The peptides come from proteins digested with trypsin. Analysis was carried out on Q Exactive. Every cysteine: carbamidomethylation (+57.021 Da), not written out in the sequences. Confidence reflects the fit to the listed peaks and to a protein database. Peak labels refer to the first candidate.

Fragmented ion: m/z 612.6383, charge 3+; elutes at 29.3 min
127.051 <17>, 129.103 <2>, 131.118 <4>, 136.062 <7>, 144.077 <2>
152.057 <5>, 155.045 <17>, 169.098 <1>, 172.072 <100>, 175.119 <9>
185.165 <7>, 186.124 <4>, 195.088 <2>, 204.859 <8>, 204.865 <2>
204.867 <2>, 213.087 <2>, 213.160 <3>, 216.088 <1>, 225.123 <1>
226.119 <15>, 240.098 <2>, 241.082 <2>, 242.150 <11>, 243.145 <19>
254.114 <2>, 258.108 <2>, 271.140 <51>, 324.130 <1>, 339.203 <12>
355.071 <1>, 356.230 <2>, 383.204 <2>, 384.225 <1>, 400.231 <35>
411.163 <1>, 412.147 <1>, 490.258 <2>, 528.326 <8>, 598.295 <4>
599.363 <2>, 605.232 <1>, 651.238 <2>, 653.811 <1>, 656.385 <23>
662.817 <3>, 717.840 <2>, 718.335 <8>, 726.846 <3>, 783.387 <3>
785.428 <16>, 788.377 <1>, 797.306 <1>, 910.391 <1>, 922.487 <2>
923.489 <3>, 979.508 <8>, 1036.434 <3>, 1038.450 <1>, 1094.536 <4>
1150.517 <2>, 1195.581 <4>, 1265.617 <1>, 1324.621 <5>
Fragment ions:
* 175.119 = y1 +R
* 400.231 = y3 +PQ
* 528.326 = y4 +K
* 599.363 = y5 +A
* 656.385 = y6 +G
* 785.428 = y7 +E
* 922.487 = y8 +H
* 979.508 = y9 +G
* 490.258 = y9^2+
* 1094.536 = y10 +D
* 1195.581 = y11 +T
* 598.295 = y11^2+
* 1324.621 = y12 +E
* 662.817 = y12^2+
* 726.846 = y13^2+ +Q
* 783.387 = y14^2+ +I
* 172.072 = b2 +GN
* 271.140 = b3 +V
* 384.225 = b4 +I
* 383.204 = y3-NH3
* 653.811 = y12-H2O^2+
* 717.840 = y13-H2O^2+
* 718.335 = y13-NH3^2+
* 155.045 = b2-NH3
* 254.114 = b3-NH3
* 144.077 = a2
* 243.145 = a3
* 356.230 = a4
* 185.165 = int. VI-CO
* 195.088 = int. GH
* 213.160 = int. VI
* 226.119 = int. PQ
* 240.098 = int. QE-H2O
* 242.150 = int. IQ
* 258.108 = int. QE
* 324.130 = int. GHE
* 411.163 = int. TDGH
What it could be:
- GNVIQETDGHEGAKPQR [99%]
Elemental formula: C75H122N26O28; Mass error: +0.5 ppm; Explained intensity: 81%; Backbone bonds with an ion: 14 of 16